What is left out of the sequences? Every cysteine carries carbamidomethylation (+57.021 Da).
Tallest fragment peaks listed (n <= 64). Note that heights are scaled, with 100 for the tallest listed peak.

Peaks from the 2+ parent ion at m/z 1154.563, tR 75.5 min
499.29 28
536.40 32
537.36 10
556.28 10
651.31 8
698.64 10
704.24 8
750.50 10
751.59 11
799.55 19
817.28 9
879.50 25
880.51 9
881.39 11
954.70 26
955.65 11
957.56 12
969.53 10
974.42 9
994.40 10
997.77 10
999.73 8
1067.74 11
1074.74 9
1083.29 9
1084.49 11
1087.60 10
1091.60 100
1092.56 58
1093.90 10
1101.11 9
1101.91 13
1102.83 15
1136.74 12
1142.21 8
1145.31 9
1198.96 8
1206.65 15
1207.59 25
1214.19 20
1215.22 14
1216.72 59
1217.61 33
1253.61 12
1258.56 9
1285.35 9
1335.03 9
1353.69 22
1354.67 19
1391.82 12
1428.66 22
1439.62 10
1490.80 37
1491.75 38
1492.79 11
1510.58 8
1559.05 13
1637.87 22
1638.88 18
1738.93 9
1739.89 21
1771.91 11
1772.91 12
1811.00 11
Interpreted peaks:
536.40 y4
651.31 y5
750.50 y6
879.50 y7
1091.60 y9
1206.65 y10
1353.69 y11
1490.80 y12
1637.87 y13
1738.93 y14
997.77 y17++
954.70 b9
1216.72 b11
1428.66 b13
1771.91 b16
799.55 b8-H2O
1145.31 p-H2O++
537.36 y4 isotope
880.51 y7 isotope
955.65 b9 isotope
1092.56 y9 isotope
1217.61 b11 isotope
1354.67 y11 isotope
1491.75 y12 isotope
1772.91 b16 isotope
Assignment: ALEALATFHFDPDEVDFLTR picked at isotope +1 (0.55); else something else (0.45)
Neutral mass: 2307.111 Da (M+1 peak)

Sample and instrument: Source organism: Cutibacterium granulosum DSM 20700. Digestion was done with trypsin. The mass spectrometer used was Orbitrap Fusion Lumos, with CID as the fragmentation method. Expect fragment mass errors of up to 0.5 m/z.